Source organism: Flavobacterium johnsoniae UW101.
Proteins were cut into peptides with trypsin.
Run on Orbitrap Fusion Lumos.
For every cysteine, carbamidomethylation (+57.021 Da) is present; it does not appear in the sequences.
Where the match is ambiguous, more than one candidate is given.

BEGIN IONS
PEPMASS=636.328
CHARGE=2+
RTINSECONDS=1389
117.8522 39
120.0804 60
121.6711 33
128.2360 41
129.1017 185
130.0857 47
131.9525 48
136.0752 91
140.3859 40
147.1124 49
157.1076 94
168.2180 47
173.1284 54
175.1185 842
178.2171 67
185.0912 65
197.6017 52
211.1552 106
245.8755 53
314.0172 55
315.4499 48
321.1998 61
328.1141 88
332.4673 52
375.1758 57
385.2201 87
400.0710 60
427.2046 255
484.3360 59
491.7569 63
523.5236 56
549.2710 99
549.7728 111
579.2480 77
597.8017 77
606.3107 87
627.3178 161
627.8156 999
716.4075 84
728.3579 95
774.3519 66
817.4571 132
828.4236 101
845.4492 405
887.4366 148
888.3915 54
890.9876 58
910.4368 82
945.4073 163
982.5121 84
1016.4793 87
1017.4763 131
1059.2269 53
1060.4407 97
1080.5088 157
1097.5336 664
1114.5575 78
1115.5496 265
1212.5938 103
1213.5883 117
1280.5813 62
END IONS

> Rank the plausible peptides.
RVELAFEHDR (prob. 0.99)

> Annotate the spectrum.
120.0804	imm F
157.1076	y1-H2O
175.1185	y1
385.2201	b3
427.2046	y3
491.7569	b8++
549.2710	b9++
549.7728	b9++ isotope
627.3178	precursor-H2O++
627.8156	precursor-NH3++
716.4075	b6
774.3519	y6
817.4571	a7
828.4236	b7-NH3
845.4492	b7
887.4366	y7
982.5121	b8
1016.4793	y8
1080.5088	b9-NH3
1097.5336	b9
1115.5496	y9

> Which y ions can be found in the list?
y1, y3, y6, y7, y8 and y9.